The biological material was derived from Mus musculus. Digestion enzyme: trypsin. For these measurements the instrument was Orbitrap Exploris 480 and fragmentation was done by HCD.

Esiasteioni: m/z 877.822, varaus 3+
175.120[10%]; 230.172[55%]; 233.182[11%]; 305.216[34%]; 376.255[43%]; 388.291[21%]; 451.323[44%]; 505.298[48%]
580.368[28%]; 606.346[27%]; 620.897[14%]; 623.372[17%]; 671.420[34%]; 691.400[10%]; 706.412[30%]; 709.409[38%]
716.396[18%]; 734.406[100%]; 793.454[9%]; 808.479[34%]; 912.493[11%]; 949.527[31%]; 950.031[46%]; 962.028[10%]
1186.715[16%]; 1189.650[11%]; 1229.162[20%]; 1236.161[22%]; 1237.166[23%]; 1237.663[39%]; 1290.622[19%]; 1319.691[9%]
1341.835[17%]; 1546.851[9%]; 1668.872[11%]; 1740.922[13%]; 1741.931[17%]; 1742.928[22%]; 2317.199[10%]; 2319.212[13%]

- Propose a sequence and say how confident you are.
  [+304.2071]-AETQPSQEDTK[+304.2071]VEEK[+304.2071] 0.99

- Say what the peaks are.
  734.406 b4, 505.298 b2, 950.031 y11^2+ 13C, 451.323 y1, 376.255 b1, 709.409 y3, 808.479 y4, 671.420 y6^2+, 305.216 tag ion, 949.527 y11^2+, 706.412 a4, 580.368 y2, 606.346 b3, 1290.622 b9, 716.396 b4-H2O, 1341.835 y6, 620.897 y5^2+, 912.493 b11^2+, 962.028 b12^2+, 691.400 y3-H2O, 793.454 y8^2+

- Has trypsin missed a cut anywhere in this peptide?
  The missed-cleavage count is 1, with no cut after K11.